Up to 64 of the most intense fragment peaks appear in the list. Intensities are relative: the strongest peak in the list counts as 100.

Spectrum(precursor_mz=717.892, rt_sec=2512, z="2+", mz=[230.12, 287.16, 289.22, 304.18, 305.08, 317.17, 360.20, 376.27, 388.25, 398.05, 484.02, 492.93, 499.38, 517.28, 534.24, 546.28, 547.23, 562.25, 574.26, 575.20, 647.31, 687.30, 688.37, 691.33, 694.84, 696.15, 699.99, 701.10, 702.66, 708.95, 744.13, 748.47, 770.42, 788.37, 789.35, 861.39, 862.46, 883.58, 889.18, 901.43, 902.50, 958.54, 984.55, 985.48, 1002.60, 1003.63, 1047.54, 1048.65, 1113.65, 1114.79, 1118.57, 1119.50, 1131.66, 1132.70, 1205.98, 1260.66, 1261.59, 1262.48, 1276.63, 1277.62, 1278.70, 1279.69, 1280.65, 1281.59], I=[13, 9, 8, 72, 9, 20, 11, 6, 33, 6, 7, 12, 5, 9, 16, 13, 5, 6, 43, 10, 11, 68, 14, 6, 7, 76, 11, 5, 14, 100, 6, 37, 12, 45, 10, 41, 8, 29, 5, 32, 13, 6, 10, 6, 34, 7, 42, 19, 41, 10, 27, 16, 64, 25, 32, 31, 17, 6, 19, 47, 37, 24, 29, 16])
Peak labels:
304.18 y2
534.24 y4
647.31 y5
748.47 y6
861.39 y7
1047.54 y8
1118.57 y9
317.17 b1
388.25 b2
574.26 b3
687.30 b4
788.37 b5
901.43 b6
1002.60 b7
1131.66 b8
1260.66 b9
287.16 y2-NH3
517.28 y4-NH3
770.42 b5-H2O
883.58 b6-H2O
984.55 b7-H2O
1113.65 b8-H2O
289.22 a1
360.20 a2
546.28 a3
708.95 parent-H2O^2
575.20 b3 isotope
688.37 b4 isotope
789.35 b5 isotope
862.46 y7 isotope
902.50 b6 isotope
985.48 b7-H2O isotope
1003.63 b7 isotope
1048.65 y8 isotope
1114.79 b8-H2O isotope
1119.50 y9 isotope
1132.70 b8 isotope
1261.59 b9 isotope
Shortlist:
- [+229.1629]-SAWLTLTEER - very high, 99%
Modified residues: a TMT 6/10/11-plex tag on the N-terminus; Formula: C61[13C]4H104N15[15N]O20; Calculated monoisotopic mass: 1433.7717 Da; Matched intensity: 71%; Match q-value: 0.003; Species: Homo sapiens

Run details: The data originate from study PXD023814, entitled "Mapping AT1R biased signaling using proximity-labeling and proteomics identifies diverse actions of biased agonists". Species of origin: Homo sapiens. Experimental condition: material: cells (streptavidin-enriched proximity-labeled proteins); genotype: doxycycline-inducible AT1R-APEX overexpression; extract: biotin-streptavidin enrichment; method: TMT multiplexed labeling, Orbitrap. Protein digestion was performed with trypsin. Fragmentation type: CID. Fragment masses are of low resolution, good to about 0.5 m/z.